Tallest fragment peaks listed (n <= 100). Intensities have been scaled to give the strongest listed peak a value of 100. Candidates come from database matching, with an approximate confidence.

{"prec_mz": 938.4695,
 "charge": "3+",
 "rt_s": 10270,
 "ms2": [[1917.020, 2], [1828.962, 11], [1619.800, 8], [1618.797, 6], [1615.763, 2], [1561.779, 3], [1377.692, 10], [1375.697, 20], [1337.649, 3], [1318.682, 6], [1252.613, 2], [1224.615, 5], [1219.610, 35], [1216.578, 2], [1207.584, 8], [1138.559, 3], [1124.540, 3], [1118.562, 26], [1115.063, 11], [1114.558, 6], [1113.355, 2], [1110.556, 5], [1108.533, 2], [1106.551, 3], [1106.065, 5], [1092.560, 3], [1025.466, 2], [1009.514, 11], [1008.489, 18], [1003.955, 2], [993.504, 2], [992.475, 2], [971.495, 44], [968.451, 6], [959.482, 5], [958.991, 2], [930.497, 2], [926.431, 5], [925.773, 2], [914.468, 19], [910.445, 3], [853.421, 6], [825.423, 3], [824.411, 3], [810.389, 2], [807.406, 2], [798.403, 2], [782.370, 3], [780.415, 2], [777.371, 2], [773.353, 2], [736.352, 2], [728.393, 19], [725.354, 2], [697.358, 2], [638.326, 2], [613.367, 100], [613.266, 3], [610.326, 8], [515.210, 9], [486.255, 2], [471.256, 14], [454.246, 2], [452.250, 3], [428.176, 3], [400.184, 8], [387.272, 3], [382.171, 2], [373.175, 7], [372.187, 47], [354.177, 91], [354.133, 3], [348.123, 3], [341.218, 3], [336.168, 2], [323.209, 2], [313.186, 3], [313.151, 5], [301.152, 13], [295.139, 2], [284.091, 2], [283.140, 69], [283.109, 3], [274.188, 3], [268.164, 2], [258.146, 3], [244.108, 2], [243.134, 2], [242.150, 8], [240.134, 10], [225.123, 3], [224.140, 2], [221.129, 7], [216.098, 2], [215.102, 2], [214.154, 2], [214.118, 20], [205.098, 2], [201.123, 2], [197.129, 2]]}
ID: [+43.0058]-GISAVDPSQSPLGWGVTFGWDPELVR [90%]
Modified residues: carbamylation on the N-terminus | Chemical formula: C128H189N33O39 | Calculated mass: 2812.3820 Da | Precursor mass error: +1.6 ppm | Matched intensity: 72% | Bond coverage: 17 of 25 | Measured neutral mass: 2812.387 Da
Fragment matches:
274.188 → y2
387.272 → y3
613.367 → y5
728.393 → y6
914.468 → y7
971.495 → y8
486.255 → y8++
1118.562 → y9
1219.610 → y10
1318.682 → y11
1375.697 → y12
1561.779 → y13
1618.797 → y14
1114.558 → y20++
214.118 → b2
301.152 → b3
372.187 → b4
471.256 → b5
1252.613 → b13
283.140 → b3-H2O
354.177 → b4-H2O
1224.615 → a13
201.123 → int(IS)
205.098 → int(FG)
215.102 → int(VD)
216.098 → int(SQ)
225.123 → int(EL-H2O)
240.134 → int(SAV-H2O)
243.134 → int(EL)
244.108 → int(GW)
258.146 → int(SAV)
268.164 → int(PLG)
295.139 → int(PSQ-H2O)
313.151 → int(PSQ)
400.184 → int(PSQS)
428.176 → int(DPSQ)
454.246 → int(PLGW)
1115.063 → y20++ iso1
1619.800 → y14 iso1

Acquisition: The sample material stems from Nematostella vectensis. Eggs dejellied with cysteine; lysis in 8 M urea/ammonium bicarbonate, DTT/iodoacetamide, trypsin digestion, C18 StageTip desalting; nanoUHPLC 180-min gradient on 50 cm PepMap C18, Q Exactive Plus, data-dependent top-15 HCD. Protease: trypsin. MS2 fragmentation method: HCD.